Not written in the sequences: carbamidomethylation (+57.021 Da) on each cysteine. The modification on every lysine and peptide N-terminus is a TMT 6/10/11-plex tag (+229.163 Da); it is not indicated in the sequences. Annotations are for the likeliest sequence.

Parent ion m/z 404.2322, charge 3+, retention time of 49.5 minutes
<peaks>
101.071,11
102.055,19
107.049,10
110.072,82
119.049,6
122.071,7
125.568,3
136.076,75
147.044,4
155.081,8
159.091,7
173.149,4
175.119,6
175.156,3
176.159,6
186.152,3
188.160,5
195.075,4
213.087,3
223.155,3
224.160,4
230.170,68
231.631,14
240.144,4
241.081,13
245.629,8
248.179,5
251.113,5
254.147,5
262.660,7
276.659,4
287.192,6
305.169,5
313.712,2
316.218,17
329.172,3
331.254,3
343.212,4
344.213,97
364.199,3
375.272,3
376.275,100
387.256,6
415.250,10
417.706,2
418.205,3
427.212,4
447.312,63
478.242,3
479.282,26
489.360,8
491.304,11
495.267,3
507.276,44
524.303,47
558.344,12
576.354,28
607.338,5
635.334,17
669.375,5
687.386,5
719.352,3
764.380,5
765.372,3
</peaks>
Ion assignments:
  101.071 immonium Q
  102.055 immonium E
  136.076 immonium Y
  224.160 y2²⁺
  230.170 tag ion
  287.192 b1
  316.218 a2
  344.213 b2
  376.275 y1
  447.312 y2
  479.282 a3
  507.276 b3
  558.344 y3-H2O
  576.354 y3
  607.338 a4
  635.334 b4
  687.386 y4-NH3
  764.380 b5
Candidate: GGYQEAK
Estimated confidence: 0.99
Mods: only the fixed ones | Molecular formula: C48[13C]8H89N11[15N]2O16 | Calculated monoisotopic mass: 1209.6759 Da | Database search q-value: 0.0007 | Precursor neutral mass: 1209.675 Da | Residues the ladder does not order: none

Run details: The sample comes from Canis lupus familiaris. Proteolysis: trypsin. The instrument used was Q Exactive Plus.